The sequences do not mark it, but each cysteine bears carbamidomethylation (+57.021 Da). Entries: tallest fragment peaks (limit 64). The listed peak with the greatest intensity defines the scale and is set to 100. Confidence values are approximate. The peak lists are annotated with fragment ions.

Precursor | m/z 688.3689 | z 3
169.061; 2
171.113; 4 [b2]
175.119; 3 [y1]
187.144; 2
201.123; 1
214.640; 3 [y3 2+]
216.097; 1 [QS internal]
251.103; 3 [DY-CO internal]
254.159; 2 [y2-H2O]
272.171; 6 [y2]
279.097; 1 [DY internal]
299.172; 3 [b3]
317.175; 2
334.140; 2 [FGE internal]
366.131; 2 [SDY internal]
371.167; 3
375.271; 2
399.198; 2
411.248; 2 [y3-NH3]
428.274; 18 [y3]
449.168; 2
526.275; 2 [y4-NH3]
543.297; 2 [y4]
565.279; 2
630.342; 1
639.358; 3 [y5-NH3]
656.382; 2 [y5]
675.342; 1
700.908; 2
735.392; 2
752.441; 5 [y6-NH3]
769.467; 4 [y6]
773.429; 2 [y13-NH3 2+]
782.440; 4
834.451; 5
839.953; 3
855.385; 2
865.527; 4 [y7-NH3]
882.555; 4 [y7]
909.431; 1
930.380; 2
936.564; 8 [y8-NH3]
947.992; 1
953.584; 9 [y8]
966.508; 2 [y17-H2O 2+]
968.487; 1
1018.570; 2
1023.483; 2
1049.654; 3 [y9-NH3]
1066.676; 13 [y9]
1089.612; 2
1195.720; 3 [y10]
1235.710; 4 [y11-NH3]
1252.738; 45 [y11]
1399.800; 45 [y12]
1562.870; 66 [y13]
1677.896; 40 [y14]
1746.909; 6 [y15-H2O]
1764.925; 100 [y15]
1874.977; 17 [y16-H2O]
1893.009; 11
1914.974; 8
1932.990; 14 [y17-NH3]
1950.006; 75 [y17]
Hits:
  LGQSDYFGEIALLLDRPR | almost certain, 99%
Modifications: none
Formula: C93H147N25O28
Share of listed intensity explained: 89%
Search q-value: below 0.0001

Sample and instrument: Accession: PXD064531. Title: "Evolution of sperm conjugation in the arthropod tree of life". Sample conditions: organism: Cuerna striata; material: spermatostyles (pooled from several males); extract: SDS-PAGE gel slice, in-gel tryptic digest; fraction: gel slice 3. Digest: trypsin. Data acquired on Orbitrap Fusion Lumos.